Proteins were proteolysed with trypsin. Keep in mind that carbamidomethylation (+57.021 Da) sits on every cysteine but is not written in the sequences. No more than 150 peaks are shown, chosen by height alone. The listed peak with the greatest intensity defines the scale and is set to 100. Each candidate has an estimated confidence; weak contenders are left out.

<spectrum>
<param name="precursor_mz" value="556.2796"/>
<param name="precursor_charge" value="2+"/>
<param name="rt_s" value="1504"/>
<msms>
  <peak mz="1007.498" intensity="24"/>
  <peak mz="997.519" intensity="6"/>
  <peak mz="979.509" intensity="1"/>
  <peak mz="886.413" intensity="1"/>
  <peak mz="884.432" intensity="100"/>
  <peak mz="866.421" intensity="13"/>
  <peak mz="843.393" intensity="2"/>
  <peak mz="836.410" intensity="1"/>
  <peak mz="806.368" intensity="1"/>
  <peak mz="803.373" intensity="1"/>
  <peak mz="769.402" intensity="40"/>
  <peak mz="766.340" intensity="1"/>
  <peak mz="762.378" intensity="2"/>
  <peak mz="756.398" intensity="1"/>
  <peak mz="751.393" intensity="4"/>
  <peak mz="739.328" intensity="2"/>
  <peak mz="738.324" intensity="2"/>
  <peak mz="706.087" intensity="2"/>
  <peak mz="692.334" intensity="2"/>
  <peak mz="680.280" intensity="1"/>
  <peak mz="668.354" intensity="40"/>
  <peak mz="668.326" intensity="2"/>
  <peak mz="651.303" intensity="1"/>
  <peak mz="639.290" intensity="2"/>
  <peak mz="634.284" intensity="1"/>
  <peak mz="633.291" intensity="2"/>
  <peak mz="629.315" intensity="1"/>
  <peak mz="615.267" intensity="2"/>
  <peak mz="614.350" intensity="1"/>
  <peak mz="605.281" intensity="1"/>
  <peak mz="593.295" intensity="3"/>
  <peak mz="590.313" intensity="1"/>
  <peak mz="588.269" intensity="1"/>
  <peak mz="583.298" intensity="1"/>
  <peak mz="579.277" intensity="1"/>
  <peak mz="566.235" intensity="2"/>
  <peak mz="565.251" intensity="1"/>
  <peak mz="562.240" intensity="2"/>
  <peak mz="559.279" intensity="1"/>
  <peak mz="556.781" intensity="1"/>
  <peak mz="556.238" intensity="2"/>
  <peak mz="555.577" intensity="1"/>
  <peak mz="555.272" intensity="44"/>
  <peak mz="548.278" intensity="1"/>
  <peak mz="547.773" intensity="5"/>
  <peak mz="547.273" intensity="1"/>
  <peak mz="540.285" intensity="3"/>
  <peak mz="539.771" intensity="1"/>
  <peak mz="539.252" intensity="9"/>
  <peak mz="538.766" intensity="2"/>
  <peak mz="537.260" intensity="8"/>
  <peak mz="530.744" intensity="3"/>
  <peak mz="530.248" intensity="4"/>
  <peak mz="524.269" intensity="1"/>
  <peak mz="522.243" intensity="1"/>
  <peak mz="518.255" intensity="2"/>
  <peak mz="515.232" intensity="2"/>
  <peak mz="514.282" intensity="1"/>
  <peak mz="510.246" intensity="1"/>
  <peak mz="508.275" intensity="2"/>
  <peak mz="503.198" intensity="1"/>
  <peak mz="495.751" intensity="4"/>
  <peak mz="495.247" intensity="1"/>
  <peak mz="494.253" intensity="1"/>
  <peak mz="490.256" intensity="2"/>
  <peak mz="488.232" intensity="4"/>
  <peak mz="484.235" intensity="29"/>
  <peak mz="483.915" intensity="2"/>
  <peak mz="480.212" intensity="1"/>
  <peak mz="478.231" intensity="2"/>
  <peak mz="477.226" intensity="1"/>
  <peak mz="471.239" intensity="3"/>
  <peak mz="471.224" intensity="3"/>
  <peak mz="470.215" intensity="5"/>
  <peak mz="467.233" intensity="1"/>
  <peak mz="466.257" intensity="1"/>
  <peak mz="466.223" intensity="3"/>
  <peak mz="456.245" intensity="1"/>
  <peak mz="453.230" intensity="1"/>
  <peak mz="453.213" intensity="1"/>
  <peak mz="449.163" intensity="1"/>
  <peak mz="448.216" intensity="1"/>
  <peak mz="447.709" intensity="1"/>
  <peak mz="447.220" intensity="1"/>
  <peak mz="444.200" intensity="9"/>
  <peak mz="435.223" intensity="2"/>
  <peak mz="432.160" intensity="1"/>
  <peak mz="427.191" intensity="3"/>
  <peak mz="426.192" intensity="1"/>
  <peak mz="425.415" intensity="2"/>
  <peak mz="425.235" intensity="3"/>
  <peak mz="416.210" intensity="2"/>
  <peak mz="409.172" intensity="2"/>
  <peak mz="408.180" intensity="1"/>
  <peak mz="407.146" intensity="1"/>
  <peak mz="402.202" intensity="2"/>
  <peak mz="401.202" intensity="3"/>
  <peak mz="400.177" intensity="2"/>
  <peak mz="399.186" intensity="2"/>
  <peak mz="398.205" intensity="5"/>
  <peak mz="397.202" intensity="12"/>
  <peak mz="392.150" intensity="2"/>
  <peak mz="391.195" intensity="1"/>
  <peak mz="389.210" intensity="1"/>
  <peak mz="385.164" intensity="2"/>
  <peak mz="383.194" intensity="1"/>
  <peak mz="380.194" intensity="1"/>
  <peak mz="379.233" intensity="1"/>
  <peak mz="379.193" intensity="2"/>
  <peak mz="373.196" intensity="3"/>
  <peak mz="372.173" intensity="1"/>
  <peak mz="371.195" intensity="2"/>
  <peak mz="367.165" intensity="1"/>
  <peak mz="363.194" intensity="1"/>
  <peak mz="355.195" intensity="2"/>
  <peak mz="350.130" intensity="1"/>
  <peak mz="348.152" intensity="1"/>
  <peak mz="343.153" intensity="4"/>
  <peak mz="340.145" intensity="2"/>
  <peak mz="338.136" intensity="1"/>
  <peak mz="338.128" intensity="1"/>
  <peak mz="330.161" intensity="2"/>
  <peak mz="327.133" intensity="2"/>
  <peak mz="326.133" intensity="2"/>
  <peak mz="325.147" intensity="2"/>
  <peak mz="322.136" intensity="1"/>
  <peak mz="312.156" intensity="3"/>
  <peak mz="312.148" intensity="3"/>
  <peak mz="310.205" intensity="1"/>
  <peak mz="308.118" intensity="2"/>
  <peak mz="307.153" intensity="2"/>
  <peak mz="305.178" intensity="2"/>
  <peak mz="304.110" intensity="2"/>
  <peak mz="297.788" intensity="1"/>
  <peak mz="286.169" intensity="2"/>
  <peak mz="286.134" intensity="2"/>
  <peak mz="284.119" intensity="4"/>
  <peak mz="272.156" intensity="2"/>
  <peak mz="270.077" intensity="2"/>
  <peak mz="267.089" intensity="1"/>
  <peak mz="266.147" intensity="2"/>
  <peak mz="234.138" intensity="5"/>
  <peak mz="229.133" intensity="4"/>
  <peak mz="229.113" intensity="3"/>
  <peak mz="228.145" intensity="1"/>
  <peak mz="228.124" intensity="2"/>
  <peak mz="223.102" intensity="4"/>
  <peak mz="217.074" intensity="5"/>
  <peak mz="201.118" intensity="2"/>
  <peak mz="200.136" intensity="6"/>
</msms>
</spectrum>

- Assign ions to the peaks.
  884.432 is y8; 769.402 is y7; 668.354 is y6; 484.235 is y4; 866.421 is y8-H2O; 397.202 is y3; 444.200 is b4; 537.260 is y5-H2O; 200.136 is a2; 997.519 is y9; 234.138 is y2; 398.205 is y3 iso1; 547.773 is prec-NH3²⁺; 343.153 is b3; 751.393 is y7-H2O; 466.223 is y4-H2O; 401.202 is internal DTLA; 330.161 is internal LDT; 416.210 is a4; 325.147 is b3-H2O; 379.193 is y3-H2O; 490.256 is y9-H2O²⁺; 272.156 is internal LAS; 326.133 is b3-NH3; 426.192 is b4-H2O; 979.509 is y9-H2O; 548.278 is prec-NH3²⁺ iso1; 322.136 is internal ASY; 547.273 is prec-H2O²⁺

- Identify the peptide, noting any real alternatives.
  1) NLDTLASYSK: 0.99

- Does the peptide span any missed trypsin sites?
  It has none.

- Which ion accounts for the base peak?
  m/z 884.432: y8, the last 8 residues (DTLASYSK), charge 1+.

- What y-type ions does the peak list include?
  y2, y3, y4, y6, y7, y8 and y9.

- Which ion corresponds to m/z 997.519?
  The peak at m/z 997.519 comes from y9, that is, the last 9 residues (LDTLASYSK), charge 1+.